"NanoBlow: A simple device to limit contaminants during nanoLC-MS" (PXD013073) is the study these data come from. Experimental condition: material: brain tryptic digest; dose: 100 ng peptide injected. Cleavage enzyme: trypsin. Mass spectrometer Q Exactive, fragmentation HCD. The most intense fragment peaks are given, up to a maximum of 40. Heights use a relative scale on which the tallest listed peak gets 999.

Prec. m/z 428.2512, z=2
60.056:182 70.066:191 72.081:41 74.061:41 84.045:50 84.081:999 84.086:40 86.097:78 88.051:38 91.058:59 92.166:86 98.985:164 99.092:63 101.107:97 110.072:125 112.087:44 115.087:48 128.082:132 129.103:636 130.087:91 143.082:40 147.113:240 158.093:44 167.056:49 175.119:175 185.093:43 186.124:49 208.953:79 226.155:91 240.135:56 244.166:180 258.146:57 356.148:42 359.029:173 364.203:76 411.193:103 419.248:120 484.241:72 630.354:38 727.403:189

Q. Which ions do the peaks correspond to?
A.
147.11  y1 +K
244.17  y2 +P
727.40  y6
364.20  y6(2+)
226.16  b2 +KP
484.24  b4 +EE
129.10  y1-H2O
130.09  y1-NH3
101.11  a1
419.25  p-H2O(2+)
356.15  int PEE
70.07  imm P
84.05  imm E-H2O
84.08  imm K-NH3

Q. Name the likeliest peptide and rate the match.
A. KPEEKPK (confidence 0.85); alternatively KEKEPPK (confidence 0.10)
Another sequence also explains some of the peaks.

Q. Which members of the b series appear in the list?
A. b2 and b4.

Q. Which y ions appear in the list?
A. y1, y2 and y6.

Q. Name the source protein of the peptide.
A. Dual specificity calcium/calmodulin-dependent 3',5'-cyclic nucleotide phosphodiesterase 1A (Pde1a, Q61481), residues 111 to 117; it is shared, with other genes numbering 1.

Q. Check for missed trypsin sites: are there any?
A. No.